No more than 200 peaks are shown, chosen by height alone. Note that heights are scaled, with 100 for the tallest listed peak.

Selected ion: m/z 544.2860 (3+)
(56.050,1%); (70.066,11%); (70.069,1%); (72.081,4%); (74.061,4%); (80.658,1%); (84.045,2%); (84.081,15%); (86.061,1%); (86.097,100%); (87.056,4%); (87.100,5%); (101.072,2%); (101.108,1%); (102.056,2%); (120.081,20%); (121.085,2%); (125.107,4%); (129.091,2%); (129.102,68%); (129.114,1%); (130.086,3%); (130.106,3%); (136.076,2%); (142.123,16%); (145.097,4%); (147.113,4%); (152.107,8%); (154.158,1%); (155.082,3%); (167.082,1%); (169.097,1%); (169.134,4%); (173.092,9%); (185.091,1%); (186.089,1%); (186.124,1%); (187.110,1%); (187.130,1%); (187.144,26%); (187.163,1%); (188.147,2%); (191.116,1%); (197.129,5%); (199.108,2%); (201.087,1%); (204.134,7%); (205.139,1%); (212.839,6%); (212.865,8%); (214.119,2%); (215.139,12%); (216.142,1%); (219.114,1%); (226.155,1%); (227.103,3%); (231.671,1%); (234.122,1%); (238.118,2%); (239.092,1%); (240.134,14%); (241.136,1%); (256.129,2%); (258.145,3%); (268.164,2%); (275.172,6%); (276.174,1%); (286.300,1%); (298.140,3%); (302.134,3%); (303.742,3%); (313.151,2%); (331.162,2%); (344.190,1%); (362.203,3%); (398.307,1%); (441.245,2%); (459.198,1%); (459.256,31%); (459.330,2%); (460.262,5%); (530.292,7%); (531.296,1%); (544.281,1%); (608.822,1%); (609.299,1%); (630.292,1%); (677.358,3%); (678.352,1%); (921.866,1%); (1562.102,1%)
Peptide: LTAEKPEANFAPSAGK
Certainty: firm, 99%
Not ruled out: none
Precursor error: -0.0 ppm; Intensity explained: 80%; Cleavages seen: 9 of 15; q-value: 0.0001; Precursor neutral mass: 1629.836 Da; Stretches of unproven order: L1-T2, A3-E4, K5-N9
Ion assignments:
ion	m/z
imm L/I	86.097
y1-H2O+	129.102
y5+	459.256
a2+	187.144
imm F	120.081
imm K-NH3	84.081
b2+	215.139
imm P	70.066
y4-NH3++	173.092
y6+	530.292
y2+	204.134
y3+	275.172
y5+ 13C	460.262
b2-H2O+	197.129
imm L/I 13C	87.100
y1+	147.113
y1++	74.061
imm N	87.056
internal-PE	227.103
internal-TAE	302.134
y4+	362.203
internal-PEA	298.140
y1-NH3+	130.086
y1-H2O+ 13C	130.106
y7+	677.358
y3-NH3+	258.145
imm E-H2O	84.045
a2+ 13C	188.147
y5-H2O+	441.245
internal-PSAG	313.151
b3-H2O+	268.164
internal-APS-H2O	238.118
internal-APS	256.129
internal-PE-CO	199.108
imm E	102.056
imm F 13C	121.085
y2-H2O+	186.124
y12++	608.822
y6+ 13C	531.296
internal-AE	201.087
internal-PEANFA	630.292
y4-H2O+	344.190
internal-PS	185.091
imm K	101.108
internal-AP	169.097
y2-NH3+	187.110
internal-PS-H2O	167.082
y3+ 13C	276.174
b2+ 13C	216.142
y2+ 13C	205.139
internal-AN	186.089
internal-KP	226.155
internal-FA	219.114
internal-FA-CO	191.116

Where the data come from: The biological material was derived from Fructobacillus tropaeoli. Sample details: strain: CRL 2034; material: cell-free extract; medium: MRSf; time: 24 h growth; extract: size-exclusion chromatography selenium peak fraction, trypsin digest. Cleavage enzyme: trypsin. Peptides were fragmented with HCD and the spectra were recorded on Q Exactive HF.